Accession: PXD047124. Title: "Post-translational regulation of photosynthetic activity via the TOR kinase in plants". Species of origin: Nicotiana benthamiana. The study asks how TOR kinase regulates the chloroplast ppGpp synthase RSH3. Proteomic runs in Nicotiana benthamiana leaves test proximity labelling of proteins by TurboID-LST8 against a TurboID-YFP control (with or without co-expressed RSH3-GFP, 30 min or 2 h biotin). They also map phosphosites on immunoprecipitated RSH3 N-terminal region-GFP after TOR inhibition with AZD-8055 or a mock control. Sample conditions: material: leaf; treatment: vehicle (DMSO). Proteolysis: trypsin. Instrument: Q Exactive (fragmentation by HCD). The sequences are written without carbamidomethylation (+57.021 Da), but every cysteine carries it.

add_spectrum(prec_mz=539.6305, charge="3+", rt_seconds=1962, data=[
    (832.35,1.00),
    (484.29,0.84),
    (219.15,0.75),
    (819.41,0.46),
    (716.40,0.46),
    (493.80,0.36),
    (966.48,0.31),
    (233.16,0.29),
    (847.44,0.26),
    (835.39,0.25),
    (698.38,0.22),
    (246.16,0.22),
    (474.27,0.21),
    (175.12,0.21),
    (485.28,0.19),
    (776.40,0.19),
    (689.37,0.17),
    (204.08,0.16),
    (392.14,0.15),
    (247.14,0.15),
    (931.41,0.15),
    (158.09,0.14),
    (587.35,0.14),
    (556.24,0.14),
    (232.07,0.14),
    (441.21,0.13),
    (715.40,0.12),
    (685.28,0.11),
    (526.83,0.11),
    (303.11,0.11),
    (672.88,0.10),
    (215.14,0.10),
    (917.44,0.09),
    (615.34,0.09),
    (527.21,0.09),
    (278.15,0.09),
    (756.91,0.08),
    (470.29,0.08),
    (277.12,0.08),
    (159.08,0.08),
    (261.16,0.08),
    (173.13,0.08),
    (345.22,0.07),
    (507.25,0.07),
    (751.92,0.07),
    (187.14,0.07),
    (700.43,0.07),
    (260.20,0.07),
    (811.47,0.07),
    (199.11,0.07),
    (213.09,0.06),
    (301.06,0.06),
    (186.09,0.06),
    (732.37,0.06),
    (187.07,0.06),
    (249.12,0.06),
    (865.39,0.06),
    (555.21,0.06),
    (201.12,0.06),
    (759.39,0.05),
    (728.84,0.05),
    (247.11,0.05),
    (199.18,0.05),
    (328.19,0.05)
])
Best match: NASLRYPDILEAVR [0.99]
Precursor mass error: +0.9 ppm
Matched intensity: 16%
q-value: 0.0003
Observed mass: 1615.870 Da
Order not shown by the fragments: L4-D8, A12-V13
Peak assignments:
| m/z | ion |
|---|---|
| 158.09 | a2+ |
| 175.12 | y1+ |
| 186.09 | b2+ |
| 345.22 | y3+ |
| 474.27 | y4+ |
| 587.35 | y5+ |
| 672.88 | y11++ |
| 700.43 | y6+ |
| 716.40 | y12++ |
| 751.92 | y13++ |
| 917.44 | b8+ |